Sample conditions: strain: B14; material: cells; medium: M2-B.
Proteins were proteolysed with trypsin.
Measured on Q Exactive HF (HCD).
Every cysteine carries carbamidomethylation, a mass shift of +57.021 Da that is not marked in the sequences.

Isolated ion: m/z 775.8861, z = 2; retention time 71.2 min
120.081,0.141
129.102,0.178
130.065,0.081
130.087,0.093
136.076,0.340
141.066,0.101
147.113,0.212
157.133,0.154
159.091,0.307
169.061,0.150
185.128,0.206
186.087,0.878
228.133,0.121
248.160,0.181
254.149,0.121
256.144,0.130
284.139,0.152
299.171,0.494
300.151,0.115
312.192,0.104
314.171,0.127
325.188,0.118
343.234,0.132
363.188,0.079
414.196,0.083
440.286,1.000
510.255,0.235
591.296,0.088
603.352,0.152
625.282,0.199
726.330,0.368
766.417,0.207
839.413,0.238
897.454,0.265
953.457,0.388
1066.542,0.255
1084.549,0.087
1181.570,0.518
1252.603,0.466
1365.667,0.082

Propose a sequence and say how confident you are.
{"ANLADLNLTDFDTK": "99%"}

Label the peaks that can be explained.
{"imm. F": 120.081, "y1-H2O": 129.102, "y1-NH3": 130.087, "y1": 147.113, "internal-LA-CO": 157.133, "b2-NH3": 169.061, "internal-LA": 185.128, "b2": 186.087, "internal-NL": 228.133, "y2": 248.160, "b3": 299.171, "y3": 363.188, "internal-NLAD": 414.196, "y4": 510.255, "y5": 625.282, "y6": 726.330, "y7": 839.413, "y8": 953.457, "y9": 1066.542, "y10": 1181.570, "y11": 1252.603}

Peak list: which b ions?
b2 and b3.

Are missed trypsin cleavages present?
No missed sites.